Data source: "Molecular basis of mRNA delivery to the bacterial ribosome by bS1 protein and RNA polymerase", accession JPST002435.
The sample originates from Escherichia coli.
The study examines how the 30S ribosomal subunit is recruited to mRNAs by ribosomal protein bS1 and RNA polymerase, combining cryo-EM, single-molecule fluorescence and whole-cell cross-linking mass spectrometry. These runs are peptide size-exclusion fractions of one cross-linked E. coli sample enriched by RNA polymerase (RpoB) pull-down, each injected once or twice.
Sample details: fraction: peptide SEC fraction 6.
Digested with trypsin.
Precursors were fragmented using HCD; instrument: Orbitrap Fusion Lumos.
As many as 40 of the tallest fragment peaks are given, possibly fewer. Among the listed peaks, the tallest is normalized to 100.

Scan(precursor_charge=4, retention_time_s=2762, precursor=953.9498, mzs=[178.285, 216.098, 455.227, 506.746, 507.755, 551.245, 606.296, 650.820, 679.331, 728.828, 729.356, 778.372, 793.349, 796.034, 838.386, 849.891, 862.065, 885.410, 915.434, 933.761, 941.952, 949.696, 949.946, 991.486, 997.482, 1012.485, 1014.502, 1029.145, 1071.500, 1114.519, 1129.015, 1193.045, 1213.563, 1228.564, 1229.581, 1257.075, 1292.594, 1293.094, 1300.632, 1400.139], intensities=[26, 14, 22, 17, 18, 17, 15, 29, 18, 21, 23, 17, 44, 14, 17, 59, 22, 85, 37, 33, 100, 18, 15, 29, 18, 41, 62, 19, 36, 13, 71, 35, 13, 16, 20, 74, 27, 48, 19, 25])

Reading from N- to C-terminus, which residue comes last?
R, that is, arginine.

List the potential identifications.
- NGTTVQQWVSQAGAQDC(+57.02)VLALENESNPHNLGGMMR, 99%

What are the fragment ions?
216.098  SQ internal
455.227  b5-H2O
506.746  y9²⁺
551.245  y5
728.828  y13²⁺
729.356  b7
778.372  y7
793.349  y14²⁺
838.386  y23³⁺
849.891  y15²⁺
862.065  y24³⁺
885.410  y16²⁺
915.434  b8
933.761  y26³⁺
941.952  y17²⁺
949.696  prec-NH3⁴⁺
949.946  prec-NH3⁴⁺ iso1
991.486  y18²⁺
997.482  b9-NH3
1012.485  y9
1014.502  b9
1071.500  y19²⁺
1129.015  y20²⁺
1193.045  y21²⁺
1213.563  y11
1228.564  y22²⁺
1257.075  y23²⁺
1292.594  y24²⁺
1293.094  y24²⁺ iso1
1300.632  b12
1400.139  y26²⁺